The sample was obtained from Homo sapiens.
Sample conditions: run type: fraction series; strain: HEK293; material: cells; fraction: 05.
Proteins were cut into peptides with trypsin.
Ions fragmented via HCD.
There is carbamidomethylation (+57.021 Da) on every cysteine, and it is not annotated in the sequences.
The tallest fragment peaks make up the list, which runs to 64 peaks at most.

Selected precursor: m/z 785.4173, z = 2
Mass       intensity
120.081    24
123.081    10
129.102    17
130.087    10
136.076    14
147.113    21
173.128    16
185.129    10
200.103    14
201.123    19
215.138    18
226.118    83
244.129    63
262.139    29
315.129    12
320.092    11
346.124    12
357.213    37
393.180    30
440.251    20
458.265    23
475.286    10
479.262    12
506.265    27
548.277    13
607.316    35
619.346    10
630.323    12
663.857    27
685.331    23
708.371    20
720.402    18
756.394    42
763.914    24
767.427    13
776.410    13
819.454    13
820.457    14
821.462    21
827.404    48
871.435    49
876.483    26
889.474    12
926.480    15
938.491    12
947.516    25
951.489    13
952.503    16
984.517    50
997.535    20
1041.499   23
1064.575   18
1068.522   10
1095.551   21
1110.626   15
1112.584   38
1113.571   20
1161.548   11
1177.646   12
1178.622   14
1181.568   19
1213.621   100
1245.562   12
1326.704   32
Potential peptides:
1. [Carbamyl]-SILTQIDHILMDK 0.99
Elemental formula: C68H116N18O22S | Precursor error: -2.0 ppm | Matched intensity: 57% | Bond coverage: 11 of 12 | Protein: Protein AATF (AATF, Q9NY61) | Residues: 391-403 | Protein's organism: Homo sapiens | Neutral mass: 1568.820 Da | Order not fixed by the main ion series: D7-H8
Matched peaks:
129.102 → y1-H2O
130.087 → y1-NH3
147.113 → y1
215.138 → int(LT)
226.118 → b2-H2O
244.129 → b2
262.139 → y2
357.213 → b3
393.180 → y3
440.251 → b4-H2O
458.265 → b4
479.262 → int(IDHI)
506.265 → y4
548.277 → y9-NH3 2+
607.316 → y10 2+
619.346 → y5
663.857 → y11 2+
720.402 → y12 2+
776.410 → precursor-H2O 2+
871.435 → y7
951.489 → b8
984.517 → y8
1064.575 → b9
1095.551 → y9-NH3
1112.584 → y9
1177.646 → b10
1213.621 → y10
1326.704 → y11